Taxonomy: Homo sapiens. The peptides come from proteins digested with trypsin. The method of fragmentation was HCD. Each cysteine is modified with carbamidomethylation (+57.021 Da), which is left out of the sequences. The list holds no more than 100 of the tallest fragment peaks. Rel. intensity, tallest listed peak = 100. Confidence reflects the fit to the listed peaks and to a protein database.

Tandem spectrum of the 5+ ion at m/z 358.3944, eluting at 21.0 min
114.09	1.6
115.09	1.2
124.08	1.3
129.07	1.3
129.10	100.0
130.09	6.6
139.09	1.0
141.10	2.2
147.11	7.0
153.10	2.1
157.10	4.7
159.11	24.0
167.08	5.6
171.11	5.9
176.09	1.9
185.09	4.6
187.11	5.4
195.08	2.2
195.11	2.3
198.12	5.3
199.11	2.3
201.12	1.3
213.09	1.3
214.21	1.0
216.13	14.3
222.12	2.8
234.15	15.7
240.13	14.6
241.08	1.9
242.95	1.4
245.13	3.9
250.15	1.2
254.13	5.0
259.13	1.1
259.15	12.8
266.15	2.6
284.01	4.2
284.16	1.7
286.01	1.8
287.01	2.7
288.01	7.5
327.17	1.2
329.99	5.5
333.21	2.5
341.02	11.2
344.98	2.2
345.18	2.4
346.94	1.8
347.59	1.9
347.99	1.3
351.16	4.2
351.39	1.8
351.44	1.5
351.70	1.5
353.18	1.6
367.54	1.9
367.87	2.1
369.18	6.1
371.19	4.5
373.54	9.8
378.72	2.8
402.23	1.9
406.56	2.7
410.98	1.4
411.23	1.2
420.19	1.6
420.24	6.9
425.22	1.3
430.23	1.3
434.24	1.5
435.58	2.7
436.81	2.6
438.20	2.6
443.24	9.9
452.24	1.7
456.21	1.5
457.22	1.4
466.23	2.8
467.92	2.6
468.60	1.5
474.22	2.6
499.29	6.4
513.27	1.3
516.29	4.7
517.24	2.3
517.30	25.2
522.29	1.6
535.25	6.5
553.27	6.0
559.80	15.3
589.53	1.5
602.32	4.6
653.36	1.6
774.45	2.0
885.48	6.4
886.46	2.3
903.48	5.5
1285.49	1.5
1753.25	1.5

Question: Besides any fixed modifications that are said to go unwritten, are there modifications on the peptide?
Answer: No.

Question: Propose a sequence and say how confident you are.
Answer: EEKPSVSKEEKPSVSK (confident)

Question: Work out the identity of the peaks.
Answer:
* 129.10 = y1-H2O
* 517.30 = y5
* 234.15 = y2
* 559.80 = y10(2+)
* 216.13 = y2-H2O
* 259.15 = y5(2+)
* 443.24 = b8(2+)
* 373.54 = y10(3+)
* 147.11 = y1
* 420.24 = y4
* 130.09 = y1-NH3
* 499.29 = y5-H2O
* 885.48 = b8
* 369.18 = b3-H2O
* 553.27 = b5-H2O
* 903.48 = y8
* 516.29 = y9(2+)
* 185.09 = b3-H2O(2+)
* 371.19 = PSVS internal
* 378.72 = y7-H2O(2+)
* 466.23 = b4-H2O
* 406.56 = y11(3+)
* 435.58 = y12(3+)
* 474.22 = SKEE internal
* 467.92 = y13(3+)
* 266.15 = PSV-H2O internal
* 333.21 = y3
* 345.18 = SKE internal
* 886.46 = y8-NH3
* 774.45 = y7
* 402.23 = y4-H2O
* 241.08 = b2-H2O
* 452.24 = y8(2+)
* 284.16 = PSV internal
* 434.24 = b8-H2O(2+)
* 250.15 = y5-H2O(2+)
* 327.17 = SKE-H2O internal

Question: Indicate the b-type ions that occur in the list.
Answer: b8.

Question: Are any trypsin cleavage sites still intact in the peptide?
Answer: 1; cleavage was missed after K8.

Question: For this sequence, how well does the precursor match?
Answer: Calculated m/z: 358.3935; error: +2.4 ppm.

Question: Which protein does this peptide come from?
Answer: Band 4.1-like protein 2 (EPB41L2, O43491), residues 145 to 160.